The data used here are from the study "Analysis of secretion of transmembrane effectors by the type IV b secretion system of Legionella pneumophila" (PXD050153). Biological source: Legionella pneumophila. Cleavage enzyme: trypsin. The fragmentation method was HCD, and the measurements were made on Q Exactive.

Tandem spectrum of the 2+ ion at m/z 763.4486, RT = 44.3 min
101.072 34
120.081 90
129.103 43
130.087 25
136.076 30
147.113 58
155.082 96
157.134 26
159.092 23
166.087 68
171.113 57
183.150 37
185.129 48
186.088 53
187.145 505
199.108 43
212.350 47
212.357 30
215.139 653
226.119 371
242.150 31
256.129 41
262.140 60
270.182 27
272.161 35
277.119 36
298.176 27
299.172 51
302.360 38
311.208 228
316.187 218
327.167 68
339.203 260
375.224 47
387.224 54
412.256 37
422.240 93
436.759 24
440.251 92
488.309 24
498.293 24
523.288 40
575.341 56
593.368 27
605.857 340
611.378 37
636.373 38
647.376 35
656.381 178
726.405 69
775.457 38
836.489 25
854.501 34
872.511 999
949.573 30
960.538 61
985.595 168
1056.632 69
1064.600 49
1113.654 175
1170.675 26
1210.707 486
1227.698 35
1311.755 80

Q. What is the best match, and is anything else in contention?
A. TITPGALPSLSLLDK, probability 0.99

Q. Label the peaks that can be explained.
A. 129.103 [y1-H2O] | 130.087 [y1-NH3] | 147.113 [y1] | 155.082 [internal PG] | 157.134 [internal AL-CO] | 171.113 [internal TP-CO] | 185.129 [internal AL] | 187.145 [a2] | 199.108 [internal TP] | 215.139 [b2] | 226.119 [internal PGA] | 242.150 [internal GAL] | 256.129 [internal TPG] | 262.140 [y2] | 298.176 [b3-H2O] | 316.187 [b3] | 327.167 [internal TPGA] | 339.203 [internal PGAL] | 375.224 [y3] | 436.759 [y8 2+] | 488.309 [y4] | 498.293 [internal PSLSL] | 523.288 [b6-H2O] | 575.341 [y5] | 605.857 [y12 2+] | 611.378 [internal PSLSLL] | 636.373 [b7-H2O] | 647.376 [y13-H2O 2+] | 656.381 [y13 2+] | 775.457 [y7] | 854.501 [y8-H2O] | 872.511 [y8] | 985.595 [y9] | 1056.632 [y10] | 1113.654 [y11] | 1210.707 [y12] | 1311.755 [y13]

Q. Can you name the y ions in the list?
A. y1, y2, y3, y4, y5, y7, y8, y9, y10, y11, y12 and y13.

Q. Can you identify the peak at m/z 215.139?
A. Assignment for m/z 215.139: b2, i.e. the first 2 residues (TI), charge 1+.